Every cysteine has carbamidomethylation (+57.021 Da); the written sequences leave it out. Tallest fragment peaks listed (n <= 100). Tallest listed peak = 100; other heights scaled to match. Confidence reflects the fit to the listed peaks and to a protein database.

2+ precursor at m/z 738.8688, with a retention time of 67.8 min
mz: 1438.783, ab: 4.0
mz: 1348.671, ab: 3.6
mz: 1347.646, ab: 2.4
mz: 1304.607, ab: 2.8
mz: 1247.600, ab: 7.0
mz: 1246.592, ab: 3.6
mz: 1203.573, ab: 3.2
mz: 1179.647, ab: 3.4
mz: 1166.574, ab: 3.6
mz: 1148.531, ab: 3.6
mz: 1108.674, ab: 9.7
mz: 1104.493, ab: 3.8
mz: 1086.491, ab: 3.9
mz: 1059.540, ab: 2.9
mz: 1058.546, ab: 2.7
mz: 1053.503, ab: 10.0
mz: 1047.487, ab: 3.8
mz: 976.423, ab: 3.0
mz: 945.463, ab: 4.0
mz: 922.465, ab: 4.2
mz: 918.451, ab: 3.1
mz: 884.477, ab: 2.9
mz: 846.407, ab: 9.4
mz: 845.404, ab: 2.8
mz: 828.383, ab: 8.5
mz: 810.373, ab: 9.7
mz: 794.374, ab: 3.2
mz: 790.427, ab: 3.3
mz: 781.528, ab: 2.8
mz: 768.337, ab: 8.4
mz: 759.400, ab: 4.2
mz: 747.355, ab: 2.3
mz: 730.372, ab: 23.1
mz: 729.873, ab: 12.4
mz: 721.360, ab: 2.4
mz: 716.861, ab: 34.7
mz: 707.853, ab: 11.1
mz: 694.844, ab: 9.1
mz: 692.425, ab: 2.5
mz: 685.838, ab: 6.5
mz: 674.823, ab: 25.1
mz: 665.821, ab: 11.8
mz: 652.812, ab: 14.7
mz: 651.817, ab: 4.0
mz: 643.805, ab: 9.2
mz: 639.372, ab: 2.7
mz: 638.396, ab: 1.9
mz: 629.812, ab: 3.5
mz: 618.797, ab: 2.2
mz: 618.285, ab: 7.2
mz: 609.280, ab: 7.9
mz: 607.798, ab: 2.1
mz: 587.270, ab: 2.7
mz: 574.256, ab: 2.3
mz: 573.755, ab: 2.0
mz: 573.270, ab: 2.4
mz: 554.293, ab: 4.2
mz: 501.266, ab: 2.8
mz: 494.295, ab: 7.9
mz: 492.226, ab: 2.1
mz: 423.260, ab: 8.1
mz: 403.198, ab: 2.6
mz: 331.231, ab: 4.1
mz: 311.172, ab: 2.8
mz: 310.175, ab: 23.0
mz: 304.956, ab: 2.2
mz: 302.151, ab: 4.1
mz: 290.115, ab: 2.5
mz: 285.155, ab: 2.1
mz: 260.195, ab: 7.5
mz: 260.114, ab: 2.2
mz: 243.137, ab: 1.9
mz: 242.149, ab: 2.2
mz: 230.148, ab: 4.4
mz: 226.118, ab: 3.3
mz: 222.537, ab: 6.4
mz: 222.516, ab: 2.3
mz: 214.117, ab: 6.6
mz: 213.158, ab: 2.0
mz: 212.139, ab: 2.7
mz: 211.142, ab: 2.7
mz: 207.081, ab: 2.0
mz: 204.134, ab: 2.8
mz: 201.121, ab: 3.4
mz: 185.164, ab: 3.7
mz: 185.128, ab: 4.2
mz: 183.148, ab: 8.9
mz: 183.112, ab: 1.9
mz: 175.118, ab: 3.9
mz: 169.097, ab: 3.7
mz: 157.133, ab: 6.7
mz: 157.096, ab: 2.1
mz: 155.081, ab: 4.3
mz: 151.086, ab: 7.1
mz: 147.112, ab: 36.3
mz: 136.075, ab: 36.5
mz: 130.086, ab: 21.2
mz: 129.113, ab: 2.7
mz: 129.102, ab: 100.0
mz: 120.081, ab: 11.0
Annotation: 147.112 -> y1, 260.195 -> y2, 331.231 -> y3, 494.295 -> y4, 692.425 -> y6, 845.404 -> y7, 1047.487 -> y9, 1148.531 -> y10, 1247.600 -> y11, 674.823 -> y12++, 230.148 -> b2, 492.226 -> b9++, 573.755 -> b10++, 609.280 -> b11++, 665.821 -> b12++, 129.102 -> y1-H2O, 130.086 -> y1-NH3, 828.383 -> y7-NH3, 212.139 -> b2-H2O, 729.873 -> p-H2O++, 730.372 -> p-NH3++, 403.198 -> int. VTAM, 136.075 -> imm. Y, 574.256 -> b10++ 13C
Shortlist:
- KTVTAMDVVYALK, carrying a calcium ion in place of two protons (+37.947 Da) at an undetermined site (fairly confident, 90%)

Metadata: Biological source: Mus musculus. Sample details: material: male germ cells; fraction: fraction 5. The sample was digested using trypsin. Instrument = Q Exactive HF; fragmentation = HCD.